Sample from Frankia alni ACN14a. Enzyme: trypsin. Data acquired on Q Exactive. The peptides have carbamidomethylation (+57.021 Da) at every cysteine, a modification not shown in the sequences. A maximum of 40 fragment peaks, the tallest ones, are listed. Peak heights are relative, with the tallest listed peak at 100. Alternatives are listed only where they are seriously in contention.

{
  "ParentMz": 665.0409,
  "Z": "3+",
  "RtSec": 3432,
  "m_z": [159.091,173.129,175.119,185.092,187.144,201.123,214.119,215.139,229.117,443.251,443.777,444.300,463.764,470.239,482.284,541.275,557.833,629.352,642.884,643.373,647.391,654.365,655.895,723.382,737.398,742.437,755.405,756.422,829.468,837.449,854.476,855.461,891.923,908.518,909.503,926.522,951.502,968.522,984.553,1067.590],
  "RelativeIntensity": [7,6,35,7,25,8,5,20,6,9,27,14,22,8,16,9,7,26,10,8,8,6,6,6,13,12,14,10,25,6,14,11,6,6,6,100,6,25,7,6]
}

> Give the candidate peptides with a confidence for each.
LPGPAFATVNVPSLFGLHR - 98%

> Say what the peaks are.
175.119 [y1], 482.284 [y4], 629.352 [y5], 742.437 [y6], 829.468 [y7], 926.522 [y8], 463.764 [y8++], 654.365 [b7], 755.405 [b8], 854.476 [b9], 968.522 [b10], 1067.590 [b11], 908.518 [y8-H2O], 909.503 [y8-NH3], 737.398 [b8-H2O], 951.502 [b10-NH3], 173.129 [internal TV-CO], 185.092 [internal PS], 201.123 [internal TV], 214.119 [internal VN], 470.239 [internal PGPAF], 541.275 [internal PGPAFA]